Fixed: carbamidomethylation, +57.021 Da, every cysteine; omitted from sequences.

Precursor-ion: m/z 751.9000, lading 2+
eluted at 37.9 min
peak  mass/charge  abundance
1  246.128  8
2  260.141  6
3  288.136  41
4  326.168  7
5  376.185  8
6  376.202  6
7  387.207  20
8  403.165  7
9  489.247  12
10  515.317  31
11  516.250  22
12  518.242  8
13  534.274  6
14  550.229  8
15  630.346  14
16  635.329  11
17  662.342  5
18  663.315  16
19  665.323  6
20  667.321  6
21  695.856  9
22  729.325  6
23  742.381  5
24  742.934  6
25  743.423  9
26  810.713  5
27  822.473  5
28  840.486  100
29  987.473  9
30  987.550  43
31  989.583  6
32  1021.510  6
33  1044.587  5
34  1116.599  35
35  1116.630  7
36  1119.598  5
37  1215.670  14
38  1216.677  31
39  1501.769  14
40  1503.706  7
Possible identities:
  (+43.01)-LMVEFPLDPALSK (prob. 85%)
  none of these (prob. 15%)
PTMs: carbamylation on the N-terminus | Molecular formula: C69H111N15O20S | Theoretical neutral mass: 1501.7851 Da | Precursor mass error: +0.3 ppm | Share of listed intensity explained: 65% | Backbone bonds with an ion: 7 of 12 | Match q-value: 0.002
Fragment assignments: 260.14 is a_2; 288.14 is b_2; 326.17 is int PLD; 376.19 is int VEF; 387.21 is b_3; 515.32 is y_5; 516.25 is b_4; 630.35 is y_6; 663.32 is b_5; 743.42 is y_7; 822.47 is y_8-H2O; 840.49 is y_8; 987.55 is y_9; 1116.60 is y_10; 1215.67 is y_11

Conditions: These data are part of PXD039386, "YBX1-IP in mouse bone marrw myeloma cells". Biological source: Mus musculus. Conditions of this sample: material: bone marrow myeloma cells; treatment: immunoprecipitation with anti-YBX1 antibody; extract: YBX1 immunoprecipitate, in-gel trypsin digest. Proteins were subjected to digestion with trypsin. Instrument: Q Exactive HF; fragmentation: CID.